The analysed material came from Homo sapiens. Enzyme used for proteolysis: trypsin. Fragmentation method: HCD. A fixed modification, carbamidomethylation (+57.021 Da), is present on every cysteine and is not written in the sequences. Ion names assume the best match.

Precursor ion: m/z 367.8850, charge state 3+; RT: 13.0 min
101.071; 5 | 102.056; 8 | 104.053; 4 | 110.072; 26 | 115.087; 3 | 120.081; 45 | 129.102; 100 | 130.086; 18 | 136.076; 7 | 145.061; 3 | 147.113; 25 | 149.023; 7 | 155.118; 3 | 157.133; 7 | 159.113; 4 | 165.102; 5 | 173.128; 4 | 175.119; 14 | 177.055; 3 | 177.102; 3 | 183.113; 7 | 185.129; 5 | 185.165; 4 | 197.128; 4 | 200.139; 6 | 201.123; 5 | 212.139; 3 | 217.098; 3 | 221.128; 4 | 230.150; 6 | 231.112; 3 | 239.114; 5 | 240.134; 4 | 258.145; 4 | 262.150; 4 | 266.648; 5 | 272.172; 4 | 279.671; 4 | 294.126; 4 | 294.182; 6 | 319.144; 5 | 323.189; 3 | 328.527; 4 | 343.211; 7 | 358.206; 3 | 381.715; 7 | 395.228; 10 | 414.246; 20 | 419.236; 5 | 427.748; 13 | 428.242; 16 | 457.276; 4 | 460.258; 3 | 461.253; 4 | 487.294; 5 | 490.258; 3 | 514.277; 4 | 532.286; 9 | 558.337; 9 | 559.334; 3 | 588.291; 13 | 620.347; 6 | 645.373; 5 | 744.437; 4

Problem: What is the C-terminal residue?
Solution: It is lysine (K).

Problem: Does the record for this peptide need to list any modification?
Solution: None.

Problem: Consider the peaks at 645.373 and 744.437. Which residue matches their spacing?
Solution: The spacing comes out at 99.064. That corresponds to valine (V), residue mass 99.068.

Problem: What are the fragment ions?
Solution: immonium Q at 101.071 | immonium H at 110.072 | immonium F at 120.081 | y1-H2O at 129.102 | y1-NH3 at 130.086 | y1 at 147.113 | b2-H2O at 212.139 | b2 at 230.150 | y4²⁺ at 266.648 | y2 at 294.182 | y5²⁺ at 323.189 | b3 at 358.206 | y3 at 395.228 | y7-H2O²⁺ at 427.748 | y7-NH3²⁺ at 428.242 | b4 at 457.276 | y4-H2O at 514.277 | y4 at 532.286 | y5 at 645.373 | y6 at 744.437

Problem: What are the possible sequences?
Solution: TKQVLHTFK - confident, 99%

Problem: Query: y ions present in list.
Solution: y1, y2, y3, y4, y5 and y6.

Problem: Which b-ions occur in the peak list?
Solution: b2, b3 and b4.

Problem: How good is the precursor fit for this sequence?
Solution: Calculated m/z 367.8854 implies an error of -1.0 ppm.

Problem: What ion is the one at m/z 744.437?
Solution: That's y6 at m/z 744.437, in other words the last 6 residues (VLHTFK), charge 1+.